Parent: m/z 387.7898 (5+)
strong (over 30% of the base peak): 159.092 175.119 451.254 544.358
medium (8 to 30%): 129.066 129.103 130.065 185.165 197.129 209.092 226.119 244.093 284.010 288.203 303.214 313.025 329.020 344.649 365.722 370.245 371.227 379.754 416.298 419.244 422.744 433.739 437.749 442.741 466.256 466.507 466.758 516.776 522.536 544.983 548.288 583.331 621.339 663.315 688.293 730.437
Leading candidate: NKSNEDQSMGNWQIKR (confidence 99%)
Modified residues: none | Theoretical neutral mass: 1933.9065 Da | Share of listed intensity explained: 57% | Precursor neutral mass: 1933.913 Da
Annotated peaks: 451.254: y7^2+; 175.119: y1; 159.092: imm(W); 544.358: y4; 365.722: y5^2+; 416.298: y3; 730.437: y5; 442.741: y7-NH3^2+; 516.776: y8^2+; 303.214: y2; 422.744: y6^2+; 688.293: b6; 226.119: b2-NH3; 370.245: QIK internal; 244.093: NE internal; 344.649: b6^2+

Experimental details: Material from Homo sapiens was analysed. The protease here was trypsin. Peptide fragmentation: HCD.